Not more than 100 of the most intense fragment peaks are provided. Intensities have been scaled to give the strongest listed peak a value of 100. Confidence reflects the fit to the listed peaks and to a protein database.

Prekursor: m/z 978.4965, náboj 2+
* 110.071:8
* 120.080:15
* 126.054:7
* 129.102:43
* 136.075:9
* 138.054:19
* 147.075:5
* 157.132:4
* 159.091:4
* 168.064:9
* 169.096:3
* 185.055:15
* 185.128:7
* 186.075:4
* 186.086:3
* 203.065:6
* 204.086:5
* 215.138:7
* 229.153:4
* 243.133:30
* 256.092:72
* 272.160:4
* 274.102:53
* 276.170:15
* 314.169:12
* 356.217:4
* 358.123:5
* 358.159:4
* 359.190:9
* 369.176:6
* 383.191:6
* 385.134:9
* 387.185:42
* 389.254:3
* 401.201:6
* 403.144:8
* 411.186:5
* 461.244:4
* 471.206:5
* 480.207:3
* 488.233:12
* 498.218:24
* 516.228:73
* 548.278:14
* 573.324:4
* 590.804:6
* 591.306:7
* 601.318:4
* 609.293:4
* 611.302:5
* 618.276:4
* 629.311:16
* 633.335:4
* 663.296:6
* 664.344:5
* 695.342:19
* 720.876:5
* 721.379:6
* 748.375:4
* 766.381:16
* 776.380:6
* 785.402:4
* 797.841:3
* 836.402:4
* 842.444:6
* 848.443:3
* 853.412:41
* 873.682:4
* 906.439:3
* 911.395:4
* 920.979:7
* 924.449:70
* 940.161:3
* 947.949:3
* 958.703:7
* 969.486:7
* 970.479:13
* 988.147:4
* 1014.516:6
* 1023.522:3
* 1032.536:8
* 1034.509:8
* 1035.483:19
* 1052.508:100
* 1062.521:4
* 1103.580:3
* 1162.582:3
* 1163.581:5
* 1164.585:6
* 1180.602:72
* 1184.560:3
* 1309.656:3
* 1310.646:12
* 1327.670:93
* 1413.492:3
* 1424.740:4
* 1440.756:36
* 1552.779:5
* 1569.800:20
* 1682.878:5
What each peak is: [(120.080, "imm. F"), (147.075, "y1"), (157.132, "internal AL-CO"), (185.055, "b2-H2O"), (185.128, "internal AL"), (203.065, "b2"), (215.138, "internal LE-CO"), (243.133, "internal LE"), (256.092, "b3-H2O"), (272.160, "internal SAL"), (274.102, "b3"), (276.170, "internal FK"), (314.169, "internal ALE"), (356.217, "internal LEI"), (359.190, "a4"), (369.176, "b4-H2O"), (387.185, "b4"), (389.254, "internal IFK"), (401.201, "internal SALE"), (461.244, "y4"), (488.233, "a5"), (498.218, "b5-H2O"), (516.228, "b5"), (548.278, "y5"), (590.804, "y11²⁺"), (591.306, "y11²⁺ iso1"), (601.318, "a6"), (611.302, "b6-H2O"), (629.311, "b6"), (664.344, "y12²⁺"), (695.342, "y6"), (720.876, "y13²⁺"), (721.379, "y13²⁺ iso1"), (748.375, "b14²⁺"), (766.381, "y7"), (776.380, "b7"), (785.402, "y14²⁺"), (853.412, "y8"), (906.439, "y9-H2O"), (920.979, "y17²⁺"), (924.449, "y9"), (969.486, "p-H2O²⁺"), (1014.516, "b9-H2O"), (1032.536, "b9"), (1035.483, "y10-NH3"), (1052.508, "y10"), (1162.582, "y11-H2O"), (1163.581, "y11-NH3"), (1164.585, "y11-NH3 iso1"), (1180.602, "y11"), (1309.656, "y12-H2O"), (1310.646, "y12-NH3"), (1327.670, "y12"), (1440.756, "y13"), (1552.779, "y14-NH3"), (1569.800, "y14"), (1682.878, "y15")]
Likeliest peptide: DSALEIFKQASAFSRASQ (0.99)
Mods: none
Formula: C85H134N24O29
Monoisotopic mass: 1954.9749 Da
Backbone bonds with an ion: 15 of 17
Source protein: Transforming growth factor-beta-induced protein ig-h3 (TGFBI, Q15582)
Residues the ladder does not order: R15-S17

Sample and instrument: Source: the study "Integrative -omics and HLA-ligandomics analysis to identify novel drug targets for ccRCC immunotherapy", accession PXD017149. Organism(s): Homo sapiens. Sample conditions: material: tumor tissue; clinical group: clear cell renal cell carcinoma; extract: HLA class II peptides (Tü39 and L243 immunoprecipitation). Which protease was used? None; the peptides were measured undigested. Note that the data were acquired on LTQ Orbitrap with HCD fragmentation.